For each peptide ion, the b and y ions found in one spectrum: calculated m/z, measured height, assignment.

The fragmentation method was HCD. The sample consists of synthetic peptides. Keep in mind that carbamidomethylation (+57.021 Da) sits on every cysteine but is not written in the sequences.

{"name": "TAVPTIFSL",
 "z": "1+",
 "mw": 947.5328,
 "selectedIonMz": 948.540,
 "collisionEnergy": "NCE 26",
 "mz": [173.092,272.160,366.202,369.213,470.261,479.286,583.345,677.387,730.413,776.455,817.445],
 "intensity": [2,4,2,2,5,2,24,100,15,9,6],
 "assignment": ["b2","b3","y3","b4","b5","y4","b6","y6","b7","y7","b8"]}

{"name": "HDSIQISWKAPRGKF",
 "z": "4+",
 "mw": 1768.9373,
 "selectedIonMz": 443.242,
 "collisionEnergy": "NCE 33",
 "mz": [166.086,227.108,253.093,254.156,291.138,294.181,302.682,330.527,338.200,340.125,351.203,359.538,391.196,397.233,402.248,453.209,495.288,507.304,535.627,538.804,581.268,595.346,604.357,659.375,675.394,694.352,781.384,803.489,989.568,1076.600],
 "intensity": [22,2,64,2,15,3,3,2,9,56,3,11,2,3,42,93,30,3,2,62,71,22,65,6,100,5,2,56,6,6],
 "assignment": ["y1","b4^2","b2","y4^2","b5^2","y2","y5^2","y8^3","y6^2","b3","y3","y9^3","b7^2","y10^3","y7^2","b4","y8^2","y4","b14^3","y9^2","b5","y10^2","y5","y11^2","y6","b6","b7","y7","y8","y9"]}

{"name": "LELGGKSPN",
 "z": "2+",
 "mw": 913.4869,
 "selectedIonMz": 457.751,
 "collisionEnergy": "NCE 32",
 "mz": [133.061,230.114,243.134,317.146,336.687,445.241,502.262,559.283,672.367,801.410],
 "intensity": [23,51,100,36,6,5,15,69,57,10],
 "assignment": ["y1","y2","b2","y3","y7^2","y4","y5","y6","y7","y8"]}

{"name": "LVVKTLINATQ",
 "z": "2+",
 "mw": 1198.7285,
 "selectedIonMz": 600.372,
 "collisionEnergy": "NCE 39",
 "mz": [147.076,213.160,248.124,312.228,319.161,440.323,541.371,654.455,767.539,881.582,888.515,952.619,987.583],
 "intensity": [100,44,50,5,2,4,11,12,9,4,1,1,1],
 "assignment": ["y1","b2","y2","b3","y3","b4","b5","b6","b7","b8","y8","b9","y9"]}

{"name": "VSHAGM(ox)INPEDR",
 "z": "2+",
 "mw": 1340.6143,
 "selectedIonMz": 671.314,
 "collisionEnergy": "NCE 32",
 "mz": [175.119,187.108,290.146,324.167,395.204,452.225,516.241,578.264,599.261,621.780,630.284,743.368,826.388,890.404,947.425,1018.462,1052.483],
 "intensity": [35,24,31,56,25,13,31,100,10,48,39,34,25,8,73,72,6],
 "assignment": ["y1","b2","y2","b3","b4","b5","y4","y10^2","b6","y11^2","y5","y6","b8","y7","y8","y9","b10"]}

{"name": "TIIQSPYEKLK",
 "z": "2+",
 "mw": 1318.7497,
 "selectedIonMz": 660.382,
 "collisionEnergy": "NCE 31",
 "mz": [147.113,215.139,260.197,328.223,388.292,456.282,496.774,517.334,543.314,553.316,777.451,864.483,992.541,1105.625,1173.651],
 "intensity": [12,100,8,11,10,3,6,5,3,33,54,98,42,70,2],
 "assignment": ["y1","b2","y2","b3","y3","b4","y8^2","y4","b5","y9^2","y6","y7","y8","y9","b10"]}

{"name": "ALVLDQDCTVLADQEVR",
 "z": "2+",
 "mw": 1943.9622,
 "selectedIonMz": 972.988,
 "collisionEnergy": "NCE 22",
 "mz": [175.119,185.128,274.187,284.197,397.281,403.230,512.308,531.289,640.366,646.315,717.353,755.393,774.852,830.437,831.394,880.928,915.424,929.505,937.470,1016.472,1030.553,1115.540,1190.583,1228.624,1299.661,1305.610,1414.688,1433.669,1542.747,1548.696,1661.780,1671.789,1770.858],
 "intensity": [21,20,14,68,25,16,21,25,16,71,95,17,7,100,60,35,8,25,2,13,19,27,21,21,14,28,5,18,3,34,12,3,4],
 "assignment": ["y1","b2","y2","b3","b4","y3","b5","y4","b6","y5","y6","b7","y13^2","y7","y14^2","y15^2","b8","y8","y16^2","b9","y9","b10","y10","b11","b12","y11","b13","y12","b14","y13","y14","b15","b16"]}

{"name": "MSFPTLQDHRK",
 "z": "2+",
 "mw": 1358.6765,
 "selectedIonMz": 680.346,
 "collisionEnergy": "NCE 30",
 "mz": [147.113,219.080,366.148,440.273,449.249,497.775,555.300,571.309,614.825,683.358,796.442,897.490,994.543,1141.611],
 "intensity": [14,11,3,43,6,100,14,40,11,17,11,14,86,6],
 "assignment": ["y1","b2","b3","y3","y7^2","y8^2","y4","y9^2","y10^2","y5","y6","y7","y8","y9"]}

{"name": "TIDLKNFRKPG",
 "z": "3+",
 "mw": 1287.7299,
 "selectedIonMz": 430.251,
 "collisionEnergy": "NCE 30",
 "mz": [173.092,215.139,301.187,330.166,359.703,423.751,443.250,457.288,480.293,494.782,537.806,594.348,604.357,718.399,846.494],
 "intensity": [16,10,2,3,2,27,2,3,33,1,100,13,8,26,6],
 "assignment": ["y2","b2","y3","b3","y6^2","y7^2","b4","y4","y8^2","b8^2","y9^2","y10^2","y5","y6","y7"]}

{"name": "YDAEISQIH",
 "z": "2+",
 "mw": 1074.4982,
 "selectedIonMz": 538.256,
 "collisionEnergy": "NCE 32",
 "mz": [156.077,269.161,279.098,350.135,397.219,479.177,484.251,597.336,726.378,797.415,912.442],
 "intensity": [72,37,100,29,7,12,58,46,16,47,27],
 "assignment": ["y1","y2","b2","b3","y3","b4","y4","y5","y6","y7","y8"]}

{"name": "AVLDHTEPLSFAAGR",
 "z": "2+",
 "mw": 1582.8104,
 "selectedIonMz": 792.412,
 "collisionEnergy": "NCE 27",
 "mz": [171.113,175.119,232.140,284.197,303.178,374.215,399.224,521.283,536.283,593.304,608.315,637.330,650.818,707.360,721.399,756.894,766.373,818.452,947.495,976.510,1048.542,1063.542,1185.601,1300.628,1352.684,1413.712],
 "intensity": [18,6,6,4,6,7,6,7,29,71,10,26,32,47,3,8,33,100,47,3,62,3,15,12,1,4],
 "assignment": ["b2","y1","y2","b3","y3","y4","b4","y5","b5","y11^2","y6","b6","y12^2","y13^2","y7","y14^2","b7","y8","y9","b9","y10","b10","y11","y12","b13","y13"]}

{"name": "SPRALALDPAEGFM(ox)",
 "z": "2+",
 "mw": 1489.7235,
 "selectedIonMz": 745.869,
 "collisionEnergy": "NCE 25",
 "mz": [166.053,313.122,341.193,370.143,412.230,412.735,461.261,496.780,499.186,525.314,561.301,570.223,589.812,596.352,663.346,667.276,702.353,709.436,782.303,824.462,895.387,921.515,966.424,992.552,1121.595,1178.616,1325.685],
 "intensity": [98,44,4,55,3,1,6,6,26,18,11,4,29,15,16,76,1,46,24,100,4,3,5,31,48,26,24],
 "assignment": ["y1","y2","b3","y3","b4","b8^2","b9^2","b10^2","y4","b5","b11^2","y5","b12^2","b6","b13^2","y6","y13^2","b7","y7","b8","y8","b9","y9","b10","b11","b12","b13"]}